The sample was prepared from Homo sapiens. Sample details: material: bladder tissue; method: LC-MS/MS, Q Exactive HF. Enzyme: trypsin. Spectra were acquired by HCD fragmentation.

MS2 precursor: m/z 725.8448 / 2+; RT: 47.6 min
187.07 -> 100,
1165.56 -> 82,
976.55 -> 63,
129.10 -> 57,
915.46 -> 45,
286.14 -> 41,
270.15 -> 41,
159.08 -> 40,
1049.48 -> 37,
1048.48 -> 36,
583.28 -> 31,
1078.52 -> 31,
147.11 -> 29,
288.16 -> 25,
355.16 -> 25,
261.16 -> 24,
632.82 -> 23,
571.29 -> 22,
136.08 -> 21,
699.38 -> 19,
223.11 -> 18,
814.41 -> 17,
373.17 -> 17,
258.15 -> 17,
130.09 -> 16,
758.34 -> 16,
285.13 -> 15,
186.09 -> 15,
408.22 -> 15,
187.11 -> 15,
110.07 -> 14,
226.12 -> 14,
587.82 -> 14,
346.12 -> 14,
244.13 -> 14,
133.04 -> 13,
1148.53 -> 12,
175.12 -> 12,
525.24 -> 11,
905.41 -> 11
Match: DAVSYTDKYFNK (99%)
Modified residues: none
Chemical formula: C66H95N15O22
Precursor error: -1.8 ppm
Explained intensity: 66%
Bonds covered: 10 of 11
From protein: Intermembrane lipid transfer protein VPS13D (VPS13D, Q5THJ4)
Location: 348-359
Taxon: Homo sapiens
Matched peaks:
mz,ion
129.10,y1-H2O
130.09,y1-NH3
136.08,imm(Y)
147.11,y1
159.08,a2
187.07,b2
187.11,int VS
244.13,y2-NH3
258.15,a3
261.16,y2
286.14,b3
355.16,b4-H2O
373.17,b4
408.22,y3
571.29,y4
583.28,y9++
632.82,y10++
699.38,y5
814.41,y6
915.46,y7
1078.52,y8
1148.53,y9-NH3
1165.56,y9